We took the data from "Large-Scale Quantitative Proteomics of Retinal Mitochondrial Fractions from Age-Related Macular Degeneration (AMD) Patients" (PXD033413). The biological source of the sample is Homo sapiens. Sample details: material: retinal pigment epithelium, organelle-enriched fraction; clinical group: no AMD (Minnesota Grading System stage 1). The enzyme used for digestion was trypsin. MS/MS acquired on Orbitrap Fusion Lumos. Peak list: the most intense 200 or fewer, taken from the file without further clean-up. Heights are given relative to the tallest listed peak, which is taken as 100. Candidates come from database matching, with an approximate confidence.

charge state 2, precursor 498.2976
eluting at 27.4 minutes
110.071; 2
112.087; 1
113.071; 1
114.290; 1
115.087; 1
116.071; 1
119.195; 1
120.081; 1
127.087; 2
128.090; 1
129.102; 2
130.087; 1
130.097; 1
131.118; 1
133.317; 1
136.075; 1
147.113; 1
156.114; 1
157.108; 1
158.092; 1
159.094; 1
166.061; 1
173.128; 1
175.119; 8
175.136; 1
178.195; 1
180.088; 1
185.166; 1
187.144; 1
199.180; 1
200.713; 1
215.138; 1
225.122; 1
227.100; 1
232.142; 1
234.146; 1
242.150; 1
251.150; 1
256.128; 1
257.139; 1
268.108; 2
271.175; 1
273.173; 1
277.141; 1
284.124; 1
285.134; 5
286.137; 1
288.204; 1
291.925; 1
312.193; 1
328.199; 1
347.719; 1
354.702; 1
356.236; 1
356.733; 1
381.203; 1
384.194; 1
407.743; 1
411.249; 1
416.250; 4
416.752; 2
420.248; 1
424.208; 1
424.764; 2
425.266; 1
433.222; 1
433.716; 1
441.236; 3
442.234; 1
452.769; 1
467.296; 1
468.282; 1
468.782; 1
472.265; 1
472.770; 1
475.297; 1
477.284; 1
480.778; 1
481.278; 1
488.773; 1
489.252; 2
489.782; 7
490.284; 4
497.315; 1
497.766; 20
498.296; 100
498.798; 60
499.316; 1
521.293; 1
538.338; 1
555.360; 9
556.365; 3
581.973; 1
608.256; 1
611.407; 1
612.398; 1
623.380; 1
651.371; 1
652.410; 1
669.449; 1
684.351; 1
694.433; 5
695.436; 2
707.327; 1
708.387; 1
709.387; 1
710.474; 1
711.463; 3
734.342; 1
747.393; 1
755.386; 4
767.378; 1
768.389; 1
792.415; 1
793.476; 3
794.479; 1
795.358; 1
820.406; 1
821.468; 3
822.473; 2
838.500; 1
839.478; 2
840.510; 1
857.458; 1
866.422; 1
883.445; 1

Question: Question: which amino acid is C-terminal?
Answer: Arginine [R].

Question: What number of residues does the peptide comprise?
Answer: The peptide has 8 residues.

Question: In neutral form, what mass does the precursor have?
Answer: The m/z less the proton mass (1.00728), all multiplied by 2, is 994.581 Da.

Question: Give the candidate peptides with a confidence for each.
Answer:
1) FHRPIGLR | 99%

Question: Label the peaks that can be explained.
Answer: 175.119 (y1), 288.204 (y2), 555.360 (y5), 711.463 (y6), 356.236 (y6++), 424.764 (y7++), 285.134 (b2), 441.236 (b3), 651.371 (b5), 708.387 (b6), 354.702 (b6++), 821.468 (b7), 157.108 (y1-H2O), 158.092 (y1-NH3), 271.175 (y2-NH3), 328.199 (y3-NH3), 538.338 (y5-NH3), 694.433 (y6-NH3), 347.719 (y6-NH3++), 416.250 (y7-NH3++), 424.208 (b3-NH3), 257.139 (a2), 623.380 (a5), 489.782 (precursor-NH3++), 498.296 (precursor++), 110.071 (imm. H), 112.087 (imm. R-NH3), 120.081 (imm. F), 159.094 (y1-NH3 isotope), 286.137 (b2 isotope), 416.752 (y7-NH3++ isotope), 425.266 (y7++ isotope), 490.284 (precursor-NH3++ isotope), 498.798 (precursor++ isotope), 556.365 (y5 isotope), 695.436 (y6-NH3 isotope), 709.387 (b6 isotope), 822.473 (b7 isotope)

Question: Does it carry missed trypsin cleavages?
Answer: Zero.

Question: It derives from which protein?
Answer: Ankyrin-1 (ANK1, P16157), residues 1141 to 1148.

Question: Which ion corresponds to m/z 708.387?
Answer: The peak at m/z 708.387 belongs to b6, i.e. the first 6 residues (FHRPIG), charge 1+.

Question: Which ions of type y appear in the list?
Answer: y1, y2, y5, y6 and y7.